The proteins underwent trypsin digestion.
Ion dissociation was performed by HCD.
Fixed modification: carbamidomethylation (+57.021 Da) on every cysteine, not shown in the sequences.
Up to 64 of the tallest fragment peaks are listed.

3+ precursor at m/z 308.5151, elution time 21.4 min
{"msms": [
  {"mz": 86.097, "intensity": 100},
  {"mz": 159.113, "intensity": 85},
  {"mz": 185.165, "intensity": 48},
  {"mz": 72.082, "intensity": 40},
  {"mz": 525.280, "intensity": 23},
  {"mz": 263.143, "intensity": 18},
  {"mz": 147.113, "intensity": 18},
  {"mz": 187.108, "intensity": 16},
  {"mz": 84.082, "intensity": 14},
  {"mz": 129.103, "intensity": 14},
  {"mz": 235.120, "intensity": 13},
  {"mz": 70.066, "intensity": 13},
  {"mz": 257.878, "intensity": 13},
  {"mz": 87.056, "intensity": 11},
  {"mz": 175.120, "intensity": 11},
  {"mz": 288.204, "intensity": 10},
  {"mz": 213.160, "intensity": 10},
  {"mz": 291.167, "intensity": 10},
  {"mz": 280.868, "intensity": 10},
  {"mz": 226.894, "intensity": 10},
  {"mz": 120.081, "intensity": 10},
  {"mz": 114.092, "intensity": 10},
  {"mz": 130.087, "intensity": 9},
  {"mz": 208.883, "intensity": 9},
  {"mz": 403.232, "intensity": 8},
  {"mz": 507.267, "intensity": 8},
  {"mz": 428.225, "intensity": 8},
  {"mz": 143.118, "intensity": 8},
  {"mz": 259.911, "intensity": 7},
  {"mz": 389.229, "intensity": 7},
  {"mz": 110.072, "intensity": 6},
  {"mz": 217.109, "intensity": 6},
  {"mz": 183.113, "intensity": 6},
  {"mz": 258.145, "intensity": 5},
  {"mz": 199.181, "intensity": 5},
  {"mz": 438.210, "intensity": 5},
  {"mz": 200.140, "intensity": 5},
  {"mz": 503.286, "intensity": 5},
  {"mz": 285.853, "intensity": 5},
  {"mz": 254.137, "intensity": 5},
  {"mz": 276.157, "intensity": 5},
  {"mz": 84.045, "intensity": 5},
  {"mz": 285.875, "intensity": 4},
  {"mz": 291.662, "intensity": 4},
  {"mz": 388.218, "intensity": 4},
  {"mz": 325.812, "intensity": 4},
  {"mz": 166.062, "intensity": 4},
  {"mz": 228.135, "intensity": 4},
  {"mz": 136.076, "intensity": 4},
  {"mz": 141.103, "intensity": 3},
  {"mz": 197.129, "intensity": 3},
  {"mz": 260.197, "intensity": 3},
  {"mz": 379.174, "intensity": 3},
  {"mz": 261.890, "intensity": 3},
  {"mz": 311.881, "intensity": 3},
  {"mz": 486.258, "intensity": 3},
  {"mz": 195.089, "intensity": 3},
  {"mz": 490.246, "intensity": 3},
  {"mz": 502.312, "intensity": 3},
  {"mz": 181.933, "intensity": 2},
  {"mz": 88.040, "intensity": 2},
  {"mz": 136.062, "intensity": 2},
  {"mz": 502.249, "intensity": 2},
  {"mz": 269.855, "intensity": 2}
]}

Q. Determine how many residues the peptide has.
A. A total of 9 residues.

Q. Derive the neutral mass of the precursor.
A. The expression (m/z − 1.00728) × 3 evaluates to 922.523 Da.

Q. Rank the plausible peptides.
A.
#1 SVLVPHGSK 99%

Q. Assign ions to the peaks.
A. y1 +K = 147.113; y3 +GS = 291.167; y4 +H = 428.225; y5 +P = 525.280; y5²⁺ = 263.143; b2 +SV = 187.108; y1-H2O = 129.103; y1-NH3 = 130.087; y5-H2O = 507.267; y5-H2O²⁺ = 254.137; a2 = 159.113; int(VL-CO) = 185.165; int(HG) = 195.089; int(VP) = 197.129; int(VL) = 213.160; int(PH) = 235.120; int(PHGS) = 379.174; imm P = 70.066; imm V = 72.082; imm K-NH3 = 84.082; imm L/I = 86.097; imm H = 110.072